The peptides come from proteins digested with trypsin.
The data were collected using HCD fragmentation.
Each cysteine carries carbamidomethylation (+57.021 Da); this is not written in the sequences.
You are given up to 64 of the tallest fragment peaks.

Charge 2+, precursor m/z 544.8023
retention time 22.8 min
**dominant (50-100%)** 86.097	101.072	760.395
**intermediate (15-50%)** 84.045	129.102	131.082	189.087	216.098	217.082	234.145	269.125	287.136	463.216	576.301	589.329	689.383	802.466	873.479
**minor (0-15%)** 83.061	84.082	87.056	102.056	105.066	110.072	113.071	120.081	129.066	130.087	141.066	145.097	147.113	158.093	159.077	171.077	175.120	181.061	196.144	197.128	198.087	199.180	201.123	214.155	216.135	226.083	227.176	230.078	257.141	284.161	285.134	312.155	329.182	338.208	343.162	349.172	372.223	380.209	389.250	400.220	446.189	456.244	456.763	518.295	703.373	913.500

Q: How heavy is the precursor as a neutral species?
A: 1087.590 Da, i.e. (m/z − 1.00728) × 2.

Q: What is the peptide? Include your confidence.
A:
1) ASQLLINDSK (0.99)

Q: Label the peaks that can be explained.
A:
- 101.072: imm(Q)
- 86.097: imm(L/I)
- 689.383: y6
- 463.216: y4
- 576.301: y5
- 234.145: y2
- 84.045: imm(Q-NH3)
- 802.466: y7
- 269.125: b3-H2O
- 287.136: b3
- 129.102: y1-H2O
- 131.082: a2
- 216.098: internal SQ
- 349.172: y3
- 147.113: y1
- 159.077: b2
- 84.082: imm(K-NH3)
- 456.763: y8-H2O(2+)
- 227.176: internal LL
- 141.066: b2-H2O
- 199.180: internal LL-CO
- 372.223: a4
- 913.500: y8-NH3
- 329.182: internal SQL
- 400.220: b4
- 446.189: y4-NH3
- 230.078: internal ND
- 130.087: y1-NH3
- 198.087: internal SQ-H2O
- 343.162: internal IND
- 456.244: internal LIND
- 216.135: y2-H2O
- 87.056: imm(N)

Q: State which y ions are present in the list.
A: y1, y2, y3, y4, y5, y6 and y7.